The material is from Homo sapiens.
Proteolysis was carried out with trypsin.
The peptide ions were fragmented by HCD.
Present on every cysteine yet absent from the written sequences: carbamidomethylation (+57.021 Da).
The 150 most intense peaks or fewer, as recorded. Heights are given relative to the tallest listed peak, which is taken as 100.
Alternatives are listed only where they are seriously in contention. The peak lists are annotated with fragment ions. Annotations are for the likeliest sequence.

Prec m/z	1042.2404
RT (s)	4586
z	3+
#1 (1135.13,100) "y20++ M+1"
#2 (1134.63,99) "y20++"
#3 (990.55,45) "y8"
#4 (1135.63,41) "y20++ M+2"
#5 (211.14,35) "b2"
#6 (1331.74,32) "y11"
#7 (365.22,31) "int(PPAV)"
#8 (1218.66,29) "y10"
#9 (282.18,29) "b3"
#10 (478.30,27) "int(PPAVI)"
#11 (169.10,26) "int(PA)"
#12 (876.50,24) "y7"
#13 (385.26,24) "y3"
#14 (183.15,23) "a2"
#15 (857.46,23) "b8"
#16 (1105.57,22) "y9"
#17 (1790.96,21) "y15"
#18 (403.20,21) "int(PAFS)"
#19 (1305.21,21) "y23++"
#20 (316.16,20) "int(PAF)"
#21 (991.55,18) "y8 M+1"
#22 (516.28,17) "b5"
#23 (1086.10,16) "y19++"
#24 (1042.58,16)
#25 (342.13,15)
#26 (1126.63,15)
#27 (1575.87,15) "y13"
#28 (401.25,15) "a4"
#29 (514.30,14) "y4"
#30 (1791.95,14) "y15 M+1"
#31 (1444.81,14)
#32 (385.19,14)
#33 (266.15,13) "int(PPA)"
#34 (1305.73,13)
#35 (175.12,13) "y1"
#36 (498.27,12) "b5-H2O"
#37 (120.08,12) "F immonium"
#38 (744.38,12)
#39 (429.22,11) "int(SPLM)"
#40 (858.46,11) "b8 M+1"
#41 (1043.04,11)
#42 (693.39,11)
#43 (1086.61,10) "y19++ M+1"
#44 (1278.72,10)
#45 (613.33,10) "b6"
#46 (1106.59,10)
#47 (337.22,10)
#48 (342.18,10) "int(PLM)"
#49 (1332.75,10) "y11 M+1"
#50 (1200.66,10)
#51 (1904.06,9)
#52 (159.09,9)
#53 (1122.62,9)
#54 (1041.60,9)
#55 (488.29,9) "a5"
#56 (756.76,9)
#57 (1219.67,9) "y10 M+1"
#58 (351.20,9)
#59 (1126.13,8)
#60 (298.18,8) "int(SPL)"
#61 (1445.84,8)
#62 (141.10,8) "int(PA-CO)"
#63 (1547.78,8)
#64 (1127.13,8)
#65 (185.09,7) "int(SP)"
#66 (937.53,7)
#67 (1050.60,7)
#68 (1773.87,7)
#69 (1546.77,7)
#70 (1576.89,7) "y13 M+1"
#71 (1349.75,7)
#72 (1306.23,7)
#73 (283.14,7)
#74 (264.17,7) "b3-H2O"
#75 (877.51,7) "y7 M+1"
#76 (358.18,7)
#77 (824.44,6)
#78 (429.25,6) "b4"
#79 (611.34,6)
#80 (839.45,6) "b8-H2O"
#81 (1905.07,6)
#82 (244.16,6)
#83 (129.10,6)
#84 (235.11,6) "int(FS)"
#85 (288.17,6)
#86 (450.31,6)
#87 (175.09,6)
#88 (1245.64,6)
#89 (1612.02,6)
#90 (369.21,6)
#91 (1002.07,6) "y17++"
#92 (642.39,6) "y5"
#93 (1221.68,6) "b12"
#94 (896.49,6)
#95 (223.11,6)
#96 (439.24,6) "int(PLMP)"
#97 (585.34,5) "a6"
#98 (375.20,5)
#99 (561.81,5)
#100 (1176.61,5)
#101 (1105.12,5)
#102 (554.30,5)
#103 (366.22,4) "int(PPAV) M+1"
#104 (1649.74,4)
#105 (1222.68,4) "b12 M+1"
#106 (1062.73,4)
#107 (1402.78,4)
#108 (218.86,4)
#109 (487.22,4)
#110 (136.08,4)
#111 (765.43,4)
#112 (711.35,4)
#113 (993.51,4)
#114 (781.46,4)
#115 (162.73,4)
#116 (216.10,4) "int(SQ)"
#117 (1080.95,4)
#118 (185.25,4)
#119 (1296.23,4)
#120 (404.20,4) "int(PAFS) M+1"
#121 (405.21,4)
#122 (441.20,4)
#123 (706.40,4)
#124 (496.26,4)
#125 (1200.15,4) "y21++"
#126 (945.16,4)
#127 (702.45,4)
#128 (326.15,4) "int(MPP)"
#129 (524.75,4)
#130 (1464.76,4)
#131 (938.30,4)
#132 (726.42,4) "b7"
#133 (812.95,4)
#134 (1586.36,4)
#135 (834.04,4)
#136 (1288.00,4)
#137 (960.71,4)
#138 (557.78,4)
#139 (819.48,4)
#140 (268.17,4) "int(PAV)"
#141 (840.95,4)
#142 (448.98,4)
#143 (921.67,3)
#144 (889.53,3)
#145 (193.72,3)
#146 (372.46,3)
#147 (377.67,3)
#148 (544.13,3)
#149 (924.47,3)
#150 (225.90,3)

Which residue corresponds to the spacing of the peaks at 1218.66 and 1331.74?
That is a gap of 113.08, so it matches leucine or isoleucine (L/I) (residue mass 113.08).

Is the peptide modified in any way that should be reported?
Nope.

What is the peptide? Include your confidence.
LPAFSPLMPPAVISQMLLLDNPHKEPIR, probability 98%

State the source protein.
ADP-ribosylation factor-binding protein GGA2 (GGA2, Q9UJY4), residues 554 to 581.

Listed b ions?
b2, b3, b4, b5, b6, b7, b8 and b12.